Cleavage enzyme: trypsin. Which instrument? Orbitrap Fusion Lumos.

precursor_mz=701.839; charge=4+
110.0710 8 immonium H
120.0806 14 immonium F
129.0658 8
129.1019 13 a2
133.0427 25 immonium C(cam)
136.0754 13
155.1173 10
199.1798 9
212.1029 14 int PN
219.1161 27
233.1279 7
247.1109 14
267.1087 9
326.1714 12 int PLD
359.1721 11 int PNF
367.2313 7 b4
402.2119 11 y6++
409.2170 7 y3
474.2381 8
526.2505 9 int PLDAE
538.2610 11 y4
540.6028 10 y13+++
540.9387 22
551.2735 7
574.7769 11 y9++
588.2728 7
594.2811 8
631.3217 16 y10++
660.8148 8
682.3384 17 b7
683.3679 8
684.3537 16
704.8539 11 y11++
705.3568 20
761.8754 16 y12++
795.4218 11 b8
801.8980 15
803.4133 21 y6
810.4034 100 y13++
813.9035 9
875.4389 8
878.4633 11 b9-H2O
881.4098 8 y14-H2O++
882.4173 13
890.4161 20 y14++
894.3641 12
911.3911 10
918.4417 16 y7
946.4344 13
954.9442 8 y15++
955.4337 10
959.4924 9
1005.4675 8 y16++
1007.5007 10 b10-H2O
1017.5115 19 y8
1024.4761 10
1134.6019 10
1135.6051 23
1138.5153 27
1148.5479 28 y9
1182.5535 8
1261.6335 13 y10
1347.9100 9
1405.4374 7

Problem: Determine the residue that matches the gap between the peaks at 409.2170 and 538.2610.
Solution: A gap of 129.0440 fits glutamate (E), residue mass 129.0426.

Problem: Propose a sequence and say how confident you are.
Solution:
1) VGPLDAELTEC[Carbamidomethyl]PNFLMVDHKEFSR [0.99]

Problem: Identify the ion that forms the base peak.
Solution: The signal at m/z 810.4034 corresponds to y13++, namely the last 13 residues (PNFLMVDHKEFSR), charge 2+.